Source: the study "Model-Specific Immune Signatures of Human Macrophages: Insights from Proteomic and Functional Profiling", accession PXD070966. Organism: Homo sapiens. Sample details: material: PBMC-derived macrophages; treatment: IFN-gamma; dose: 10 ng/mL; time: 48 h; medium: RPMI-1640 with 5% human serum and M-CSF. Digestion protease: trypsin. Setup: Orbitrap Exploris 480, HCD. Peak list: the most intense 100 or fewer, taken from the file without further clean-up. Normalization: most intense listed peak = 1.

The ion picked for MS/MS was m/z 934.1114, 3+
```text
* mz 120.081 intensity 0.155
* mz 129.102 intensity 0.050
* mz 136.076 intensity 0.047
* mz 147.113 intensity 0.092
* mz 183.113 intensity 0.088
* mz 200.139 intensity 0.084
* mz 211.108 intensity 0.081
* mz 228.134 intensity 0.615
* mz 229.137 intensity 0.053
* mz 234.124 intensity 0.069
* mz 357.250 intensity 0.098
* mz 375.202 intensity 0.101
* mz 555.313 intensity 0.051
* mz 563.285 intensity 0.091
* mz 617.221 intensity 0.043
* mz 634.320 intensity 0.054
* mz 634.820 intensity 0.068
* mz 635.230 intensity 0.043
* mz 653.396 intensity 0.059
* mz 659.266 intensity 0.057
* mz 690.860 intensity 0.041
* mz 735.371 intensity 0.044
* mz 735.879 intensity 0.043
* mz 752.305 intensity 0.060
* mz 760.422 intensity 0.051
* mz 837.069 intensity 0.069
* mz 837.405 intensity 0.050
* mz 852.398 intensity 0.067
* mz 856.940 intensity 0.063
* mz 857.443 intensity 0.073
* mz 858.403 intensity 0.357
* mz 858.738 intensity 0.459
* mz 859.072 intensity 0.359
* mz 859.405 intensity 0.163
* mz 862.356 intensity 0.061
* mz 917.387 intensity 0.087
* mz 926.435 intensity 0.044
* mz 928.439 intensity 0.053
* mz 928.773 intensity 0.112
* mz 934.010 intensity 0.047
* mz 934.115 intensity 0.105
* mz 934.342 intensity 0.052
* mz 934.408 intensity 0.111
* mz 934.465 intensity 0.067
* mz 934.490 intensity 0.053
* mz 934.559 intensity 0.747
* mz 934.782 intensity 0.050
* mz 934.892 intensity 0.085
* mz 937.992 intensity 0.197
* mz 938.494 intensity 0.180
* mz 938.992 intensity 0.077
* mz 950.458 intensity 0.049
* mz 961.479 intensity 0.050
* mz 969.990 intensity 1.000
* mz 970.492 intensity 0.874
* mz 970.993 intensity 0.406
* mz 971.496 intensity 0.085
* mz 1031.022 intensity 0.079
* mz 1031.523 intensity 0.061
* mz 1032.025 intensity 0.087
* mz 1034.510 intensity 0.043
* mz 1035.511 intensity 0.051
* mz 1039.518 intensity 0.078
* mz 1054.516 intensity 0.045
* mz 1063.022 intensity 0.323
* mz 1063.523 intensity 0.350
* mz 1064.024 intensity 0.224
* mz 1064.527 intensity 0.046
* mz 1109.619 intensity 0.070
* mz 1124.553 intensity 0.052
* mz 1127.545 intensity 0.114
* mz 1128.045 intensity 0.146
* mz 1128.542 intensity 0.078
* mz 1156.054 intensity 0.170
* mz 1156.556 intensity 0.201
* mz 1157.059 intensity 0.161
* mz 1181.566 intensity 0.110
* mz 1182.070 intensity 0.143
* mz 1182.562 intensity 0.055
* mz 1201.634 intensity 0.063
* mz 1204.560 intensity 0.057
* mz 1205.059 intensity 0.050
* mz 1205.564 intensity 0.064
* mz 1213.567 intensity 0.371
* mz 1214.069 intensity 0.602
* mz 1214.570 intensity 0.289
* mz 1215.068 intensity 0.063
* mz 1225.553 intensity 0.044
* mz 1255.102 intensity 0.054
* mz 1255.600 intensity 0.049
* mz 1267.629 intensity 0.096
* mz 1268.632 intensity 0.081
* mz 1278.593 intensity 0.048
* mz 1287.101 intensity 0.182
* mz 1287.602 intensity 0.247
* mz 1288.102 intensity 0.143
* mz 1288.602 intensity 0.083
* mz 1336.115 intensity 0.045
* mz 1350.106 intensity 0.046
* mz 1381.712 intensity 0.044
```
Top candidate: LNFN[+0.9840]GEGEPEELM[+15.9949]VDNWRPAQPLK (confident, 99%)
Precursor error: -1.8 ppm
Share of listed intensity explained: 78%
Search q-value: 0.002
Protein: Carbonic anhydrase 2 (CA2, P00918)
Protein positions: 228-251
Species: Homo sapiens
Observed mass: 2799.312 Da
Stretches of unproven order: L1-N2, P9-E10, E11-D15, N16-R18, P19-Q21, P22-L23
What each peak is:
mz,ion
120.081,imm F
129.102,y1-H2O
147.113,y1
200.139,a2
211.108,b2-NH3
228.134,b2
229.137,b2 iso1
357.250,y3
375.202,b3
555.313,y9++
653.396,y6
659.266,b6-NH3
856.940,y14++
857.443,y14++ iso1
858.403,y22+++
858.738,y22+++ iso1
859.072,y22+++ iso2
859.405,y22+++ iso3
862.356,b8
934.115,parent+++
937.992,y16-CH4SO++
938.494,y16-CH4SO++ iso1
938.992,y16-CH4SO++ iso2
961.479,y16-NH3++
969.990,y16++
970.492,y16++ iso1
970.993,y16++ iso2
971.496,y16++ iso3
1031.022,y18-CH4SO++
1031.523,y18-CH4SO++ iso1
1032.025,y18-CH4SO++ iso2
1034.510,y17++
1054.516,y18-NH3++
1063.022,y18++
1063.523,y18++ iso1
1064.024,y18++ iso2
1064.527,y18++ iso3
1109.619,y9
1127.545,y19++
1128.045,y19++ iso1
1128.542,y19++ iso2
1156.054,y20++
1156.556,y20++ iso1
1157.059,y20++ iso2
1181.566,y21-CH4SO++
1182.070,y21-CH4SO++ iso1
1182.562,y21-CH4SO++ iso2
1204.560,y21-H2O++
1205.059,y21-H2O++ iso1
1205.564,y21-H2O++ iso2
1213.567,y21++
1214.069,y21++ iso1
1214.570,y21++ iso2
1215.068,y21++ iso3
1255.102,y22-CH4SO++
1255.600,y22-CH4SO++ iso1
1278.593,y22-NH3++
1287.101,y22++
1287.602,y22++ iso1
1288.102,y22++ iso2
1288.602,y22++ iso3